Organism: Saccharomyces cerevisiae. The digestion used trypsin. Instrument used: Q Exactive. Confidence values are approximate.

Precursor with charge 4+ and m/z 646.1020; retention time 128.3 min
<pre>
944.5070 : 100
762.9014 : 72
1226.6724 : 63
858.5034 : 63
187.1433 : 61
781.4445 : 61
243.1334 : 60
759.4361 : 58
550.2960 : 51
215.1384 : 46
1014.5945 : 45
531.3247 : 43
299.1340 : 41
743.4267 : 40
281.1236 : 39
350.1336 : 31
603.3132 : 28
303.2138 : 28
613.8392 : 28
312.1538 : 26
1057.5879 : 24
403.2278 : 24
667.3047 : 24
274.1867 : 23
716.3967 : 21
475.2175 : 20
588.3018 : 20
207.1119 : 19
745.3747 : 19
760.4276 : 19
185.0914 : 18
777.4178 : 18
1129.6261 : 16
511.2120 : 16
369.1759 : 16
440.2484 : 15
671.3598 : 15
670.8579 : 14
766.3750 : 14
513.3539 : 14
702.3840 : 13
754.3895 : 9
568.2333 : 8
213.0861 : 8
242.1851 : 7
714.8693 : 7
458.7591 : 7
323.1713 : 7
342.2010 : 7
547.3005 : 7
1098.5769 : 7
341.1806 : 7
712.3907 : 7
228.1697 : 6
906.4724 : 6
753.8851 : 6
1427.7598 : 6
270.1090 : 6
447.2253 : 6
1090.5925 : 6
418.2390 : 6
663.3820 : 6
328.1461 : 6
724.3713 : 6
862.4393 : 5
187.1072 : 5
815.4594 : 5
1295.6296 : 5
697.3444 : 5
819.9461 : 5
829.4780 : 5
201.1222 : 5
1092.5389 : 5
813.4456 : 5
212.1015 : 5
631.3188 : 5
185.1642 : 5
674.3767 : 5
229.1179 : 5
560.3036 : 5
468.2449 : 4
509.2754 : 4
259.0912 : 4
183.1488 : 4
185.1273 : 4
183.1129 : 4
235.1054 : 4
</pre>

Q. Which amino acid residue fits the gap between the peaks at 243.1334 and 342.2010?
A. The match is valine (V): gap 99.0676, residue mass 99.0684.

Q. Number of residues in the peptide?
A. A total of 23 residues.

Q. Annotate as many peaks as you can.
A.
  185.0914 PS internal
  201.1222 EV-CO internal
  212.1015 NP internal
  213.0861 PD internal
  215.1384 a2+
  228.1697 VK internal
  229.1179 EV internal
  243.1334 b2+
  270.1090 PDG internal
  281.1236 PSN-H2O internal
  299.1340 PSN internal
  303.2138 y2+
  312.1538 PDV internal
  341.1806 KPD internal
  342.2010 b3+
  369.1759 PDGV internal
  418.2390 y3+
  440.2484 VKPD internal
  468.2449 PDGVV internal
  475.2175 PDVY internal
  511.2120 PSNPD internal
  531.3247 y4+
  568.2333 PSNPDG internal
  588.3018 PDVYL internal
  613.8392 y11++
  670.8579 y12++
  671.3598 y12++ 13C
  754.3895 y14-NH3++
  759.4361 y6+
  762.9014 y14++
  781.4445 b7+
  858.5034 y7+
  862.4393 b16++
  944.5070 b8+
  1014.5945 y9+
  1057.5879 b9+
  1129.6261 y10+
  1226.6724 y11+
  1427.7598 y13+

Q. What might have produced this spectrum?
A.
1. IEVKPDVYLPSNPDGVVIDIDRK, 0.99

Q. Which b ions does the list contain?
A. b2, b3, b7, b8, b9 and b16.

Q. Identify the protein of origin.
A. Phosphatidylinositol 4-kinase STT4 (STT4, P37297), residues 1582 to 1604.

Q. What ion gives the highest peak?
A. Ion b8+ is the peak at m/z 944.5070: the first 8 residues (IEVKPDVY), charge 1+.